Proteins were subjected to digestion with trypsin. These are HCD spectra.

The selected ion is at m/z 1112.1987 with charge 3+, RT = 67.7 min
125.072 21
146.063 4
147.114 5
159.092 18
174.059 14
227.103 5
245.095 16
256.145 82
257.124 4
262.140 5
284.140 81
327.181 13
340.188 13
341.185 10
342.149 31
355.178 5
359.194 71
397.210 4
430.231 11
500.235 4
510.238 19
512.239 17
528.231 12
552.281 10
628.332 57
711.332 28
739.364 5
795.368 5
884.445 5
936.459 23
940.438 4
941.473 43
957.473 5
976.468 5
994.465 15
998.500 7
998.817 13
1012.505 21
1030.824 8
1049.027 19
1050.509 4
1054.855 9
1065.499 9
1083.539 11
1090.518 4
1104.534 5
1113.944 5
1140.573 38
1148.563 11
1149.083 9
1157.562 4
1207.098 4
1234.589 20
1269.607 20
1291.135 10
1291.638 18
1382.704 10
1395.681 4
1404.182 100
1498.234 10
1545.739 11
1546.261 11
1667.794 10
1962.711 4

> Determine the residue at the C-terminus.
Lysine [K].

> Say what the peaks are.
| m/z | ion |
|---|---|
| 146.063 | a1 |
| 147.114 | y1 |
| 159.092 | immonium W |
| 174.059 | b1 |
| 227.103 | int. PE |
| 245.095 | b2 |
| 256.145 | int. PW-CO |
| 257.124 | int. QQ |
| 262.140 | y2 |
| 284.140 | int. PW |
| 340.188 | int. PEL |
| 341.185 | y3-H2O |
| 342.149 | b3 |
| 355.178 | int. APW |
| 359.194 | y3 |
| 397.210 | int. PELG |
| 430.231 | y4 |
| 500.235 | a4 |
| 510.238 | int. PWPE |
| 512.239 | int. PELGD |
| 528.231 | b4 |
| 552.281 | int. PNPDK |
| 628.332 | y6 |
| 739.364 | y7-NH3 |
| 884.445 | y8 |
| 941.473 | y9 |
| 1012.505 | y10 |
| 1049.027 | y20(2+) |
| 1083.539 | y11 |
| 1104.534 | y21-NH3(2+) |
| 1140.573 | y12 |
| 1148.563 | y22(2+) |
| 1234.589 | y24(2+) |
| 1269.607 | y13 |
| 1291.135 | y25(2+) |
| 1291.638 | y25(2+) 13C |
| 1382.704 | y14 |
| 1395.681 | y27-NH3(2+) |
| 1404.182 | y27(2+) |
| 1545.739 | y15 |
| 1667.794 | precursor(2+) |

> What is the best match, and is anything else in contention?
(ac)-MAPWPELGDAQPNPDKYLEGAAGQQPTAPDK [very high, 99%]